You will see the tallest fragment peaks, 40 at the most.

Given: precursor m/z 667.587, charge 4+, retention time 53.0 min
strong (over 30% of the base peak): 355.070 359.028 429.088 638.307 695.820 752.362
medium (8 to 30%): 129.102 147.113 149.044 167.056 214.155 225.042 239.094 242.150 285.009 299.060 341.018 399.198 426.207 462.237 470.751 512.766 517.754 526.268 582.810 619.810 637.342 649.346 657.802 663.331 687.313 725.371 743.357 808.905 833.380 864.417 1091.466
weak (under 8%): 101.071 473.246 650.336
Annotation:
mz,ion
638.307,y10²⁺
752.362,y12²⁺
695.820,y11²⁺
129.102,y1-H2O
526.268,b10²⁺
808.905,y13²⁺
399.198,y3
462.237,b9²⁺
743.357,y12-H2O²⁺
147.113,y1
663.331,p-NH3⁴⁺
582.810,b11²⁺
864.417,y14-NH3²⁺
687.313,y11-NH3²⁺
517.754,b10-NH3²⁺
101.071,imm(Q)
Assignment: SKQHLGGSQQLLN[+0.9840]YKQEGRDHDK
Conf.: 0.85
Not ruled out: none of these (confidence 0.15)
Modified residues: deamidation on N13 | Chemical formula: C112H179N37O39 | Bonds covered: 7 of 22 | Protein match: Semenogelin-2 (SEMG2, Q02383) | Location: 96-118 | Organism: Homo sapiens | Observed mass: 2666.319 Da

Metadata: This one is from Homo sapiens. Sample conditions: material: ejaculated spermatozoa. The proteins were cleaved with trypsin. The fragmentation method was HCD.